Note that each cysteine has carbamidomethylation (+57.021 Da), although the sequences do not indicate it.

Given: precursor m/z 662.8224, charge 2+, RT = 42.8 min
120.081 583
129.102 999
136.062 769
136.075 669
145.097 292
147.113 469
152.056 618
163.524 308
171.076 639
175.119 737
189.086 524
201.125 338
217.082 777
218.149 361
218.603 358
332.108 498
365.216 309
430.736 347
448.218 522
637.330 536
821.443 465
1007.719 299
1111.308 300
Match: TDDTAALSNAFAK - 99%
Mods: none
Elemental formula: C56H89N15O22
Share of listed intensity explained: 50%
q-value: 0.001
Species: Planoprotostelium fungivorum
Precursor neutral mass: 1323.630 Da
Fragment matches: 120.081 (immonium F), 129.102 (y1-H2O), 147.113 (y1), 189.086 (a2), 201.125 (y2-NH3), 217.082 (b2), 218.149 (y2), 332.108 (b3), 365.216 (y3), 637.330 (y6), 821.443 (y8)

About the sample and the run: Organisms in this study: Lodderomyces parapsilosis and Planoprotostelium fungivorum. Recorded for this sample: material: amoeba trophozoite cytoplasmic granules; medium: 2 mM phosphate buffer with Candida parapsilosis as food; extract: 2% acetic acid extract of membrane pellet, 10 kDa concentrated. Digestion enzyme: trypsin. Acquired on Q Exactive HF.